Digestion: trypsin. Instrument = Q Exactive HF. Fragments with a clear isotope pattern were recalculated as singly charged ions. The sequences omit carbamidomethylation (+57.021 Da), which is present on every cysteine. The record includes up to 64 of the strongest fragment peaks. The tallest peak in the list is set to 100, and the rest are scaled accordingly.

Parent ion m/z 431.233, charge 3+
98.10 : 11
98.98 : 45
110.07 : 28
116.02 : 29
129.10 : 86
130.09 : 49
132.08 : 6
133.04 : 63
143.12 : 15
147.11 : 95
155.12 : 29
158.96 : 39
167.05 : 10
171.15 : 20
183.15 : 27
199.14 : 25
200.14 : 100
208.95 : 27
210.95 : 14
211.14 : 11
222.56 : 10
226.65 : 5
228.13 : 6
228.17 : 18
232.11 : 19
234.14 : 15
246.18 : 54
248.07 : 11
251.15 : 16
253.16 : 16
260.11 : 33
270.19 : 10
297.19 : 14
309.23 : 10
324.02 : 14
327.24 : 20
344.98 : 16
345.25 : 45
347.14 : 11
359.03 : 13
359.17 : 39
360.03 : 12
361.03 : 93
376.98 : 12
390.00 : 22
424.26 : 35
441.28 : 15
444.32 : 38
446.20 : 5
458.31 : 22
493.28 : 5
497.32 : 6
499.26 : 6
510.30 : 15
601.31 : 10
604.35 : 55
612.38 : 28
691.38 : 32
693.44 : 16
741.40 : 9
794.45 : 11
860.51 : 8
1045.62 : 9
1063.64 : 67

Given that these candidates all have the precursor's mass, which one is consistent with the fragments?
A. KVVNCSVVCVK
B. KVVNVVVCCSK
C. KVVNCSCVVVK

Candidate C: KVVNCSCVVVK. Totals of matched b and y ions: 8 for A, 5 for B and 10 for C.

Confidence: 0.99
Peaks accounted for:
y1	147.11
y1-18	129.10
immonium C(cam)	133.04
y5	604.35
y2	246.18
y1-17	130.09
y3	345.25
CVV internal	359.17
y4	444.32
b4-17	424.26
y6	691.38
b3-18(2+)	155.12
b3	327.24
b2	228.17
b4	441.28
SCV internal	347.14
b2-17	211.14
b3-18	309.23
b5	601.31
SCVV internal	446.20